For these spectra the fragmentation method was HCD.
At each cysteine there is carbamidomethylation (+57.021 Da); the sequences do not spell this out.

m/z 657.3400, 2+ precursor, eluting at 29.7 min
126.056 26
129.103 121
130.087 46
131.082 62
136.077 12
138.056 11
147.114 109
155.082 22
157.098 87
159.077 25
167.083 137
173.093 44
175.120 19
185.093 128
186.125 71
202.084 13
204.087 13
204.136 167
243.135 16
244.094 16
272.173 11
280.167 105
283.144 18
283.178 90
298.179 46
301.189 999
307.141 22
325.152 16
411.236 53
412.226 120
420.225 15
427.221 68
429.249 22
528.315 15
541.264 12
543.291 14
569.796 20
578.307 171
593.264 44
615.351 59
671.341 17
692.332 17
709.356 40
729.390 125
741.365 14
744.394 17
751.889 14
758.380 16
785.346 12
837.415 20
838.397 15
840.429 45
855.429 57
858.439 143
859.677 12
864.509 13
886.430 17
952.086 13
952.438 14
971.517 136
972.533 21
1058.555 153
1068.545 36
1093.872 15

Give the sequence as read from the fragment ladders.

For precursor m/z 657.3400 and charge 2+: neutral mass 1312.665 Da.

Beginning at water plus a proton (19.018), read the y ions from the C-terminus:
y1 147.114: +128.096 = K
y2 204.136: +57.022 = G
y3 301.189: +97.053 = P
y4 429.249: +128.060 = Q
y5 528.315: +99.066 = V
y6 615.351: +87.036 = S
y7 729.390: +114.039 = N
y8 858.439: +129.049 = E
y9 971.517: +113.078 = L/I
y10 1058.555: +87.038 = S
Subtracting the last y ion from MH+: 255.12 = residues not identified by this step

From these steps alone: (255.12 Da)SLENSVQPGK. L = Leu or Ile.

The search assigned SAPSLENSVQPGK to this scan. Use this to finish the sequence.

Gap 255.12 -> SAP (255.122)
The peptide's calculated mass is 1312.662 Da.

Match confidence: 0.99
Ion assignments: 147.114 y_1, 204.136 y_2, 301.189 y_3, 429.249 y_4, 528.315 y_5, 615.351 y_6, 729.390 y_7, 858.439 y_8, 971.517 y_9, 1058.555 y_10, 578.307 y_11^2+, 159.077 b_2, 129.103 y_1-18, 130.087 y_1-17, 186.125 y_2-18, 283.178 y_3-18, 411.236 y_4-18, 412.226 y_4-17, 840.429 y_8-18, 569.796 y_11-17^2+, 325.152 b_4-18, 131.082 a_2, 155.082 int. PG, 157.098 int. PS-28, 167.083 int. PS-18, 185.093 int. PS, 202.084 int. NS, 243.135 int. LE, 244.094 int. EN, 280.167 int. PSL-18, 283.144 int. QPG, 298.179 int. PSL, 427.221 int. PSLE, 541.264 int. PSLEN